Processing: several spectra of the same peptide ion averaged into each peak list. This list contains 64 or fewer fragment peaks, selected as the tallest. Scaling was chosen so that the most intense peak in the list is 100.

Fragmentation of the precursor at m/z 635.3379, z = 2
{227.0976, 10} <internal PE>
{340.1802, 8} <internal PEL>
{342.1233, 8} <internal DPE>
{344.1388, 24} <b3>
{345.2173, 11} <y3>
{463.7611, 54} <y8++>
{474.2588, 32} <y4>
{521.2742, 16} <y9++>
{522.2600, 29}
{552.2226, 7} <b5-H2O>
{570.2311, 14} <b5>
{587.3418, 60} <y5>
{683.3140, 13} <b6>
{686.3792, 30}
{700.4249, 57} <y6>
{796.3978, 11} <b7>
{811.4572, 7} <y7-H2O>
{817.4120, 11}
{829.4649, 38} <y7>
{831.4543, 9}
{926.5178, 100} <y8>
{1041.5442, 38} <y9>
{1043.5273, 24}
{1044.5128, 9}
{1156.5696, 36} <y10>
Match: IDDPELLEAVR - very high, 99%
Modifications: none
Chemical formula: C55H92N14O20
Monoisotopic mass: 1268.6612 Da
Share of listed intensity explained: 83%
Backbone bonds with an ion: 8 of 10

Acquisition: Sample organism: Zea mays. Tandem mass spectra were obtained by CID.